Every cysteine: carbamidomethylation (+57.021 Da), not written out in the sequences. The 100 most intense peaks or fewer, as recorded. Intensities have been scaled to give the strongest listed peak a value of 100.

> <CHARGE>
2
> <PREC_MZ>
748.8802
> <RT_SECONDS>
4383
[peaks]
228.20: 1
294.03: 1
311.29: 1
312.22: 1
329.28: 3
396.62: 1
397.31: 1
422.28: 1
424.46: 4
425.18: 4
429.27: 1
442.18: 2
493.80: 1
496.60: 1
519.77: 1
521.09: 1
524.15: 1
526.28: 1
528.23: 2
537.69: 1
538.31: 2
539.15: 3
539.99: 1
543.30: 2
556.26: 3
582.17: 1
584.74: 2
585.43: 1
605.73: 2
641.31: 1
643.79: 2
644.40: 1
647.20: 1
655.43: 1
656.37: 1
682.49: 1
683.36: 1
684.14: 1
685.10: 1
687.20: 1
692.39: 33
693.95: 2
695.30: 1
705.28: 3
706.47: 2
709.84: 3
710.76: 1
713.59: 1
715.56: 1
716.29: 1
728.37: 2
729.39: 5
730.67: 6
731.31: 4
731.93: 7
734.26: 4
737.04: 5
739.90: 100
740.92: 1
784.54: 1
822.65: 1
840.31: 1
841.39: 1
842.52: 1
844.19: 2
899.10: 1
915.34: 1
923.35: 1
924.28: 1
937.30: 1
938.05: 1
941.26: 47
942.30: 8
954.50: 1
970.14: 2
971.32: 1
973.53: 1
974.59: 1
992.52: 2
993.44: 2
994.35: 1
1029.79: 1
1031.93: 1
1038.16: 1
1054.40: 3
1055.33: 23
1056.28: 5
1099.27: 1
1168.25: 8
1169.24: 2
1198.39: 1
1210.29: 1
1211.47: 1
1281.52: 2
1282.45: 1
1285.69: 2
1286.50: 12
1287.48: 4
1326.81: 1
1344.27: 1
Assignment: QSIINPDWNFEK(+6.02)
Assignment confidence: very high, 99%
Modified residues: a heavy SILAC label on K12
Chemical formula: C62[13C]6H99N17O21
Precursor error: +3.7 ppm
Matched intensity: 56%
Bonds covered: 5 of 11
Protein: Vesicle-fusing ATPase (Nsf, P46460)
Protein positions: 206-217
Species: Mus musculus
Precursor neutral mass: 1495.746 Da
Order not shown by the fragments: Q1-I3, P6-D7, N9-K12
Assignments: [(543.30, "y4"), (729.39, "y5"), (941.26, "y7"), (1055.33, "y8"), (1168.25, "y9"), (329.28, "b3"), (442.18, "b4"), (556.26, "b5"), (425.18, "b4-NH3"), (538.31, "b5-H2O"), (539.15, "b5-NH3"), (739.90, "p-H2O++"), (539.99, "b5-NH3 isotope"), (942.30, "y7 isotope"), (1056.28, "y8 isotope"), (1169.24, "y9 isotope")]

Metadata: organism=Mus musculus. Sample conditions: strain: TtT/GF; material: cultured cells; silac mix: vehicle (light) and TGFβ (heavy); fraction: fraction 4. Proteolysis was carried out with trypsin. Acquisition was done on LTQ Orbitrap. Low-resolution MS/MS; allow 0.5 m/z on fragment masses.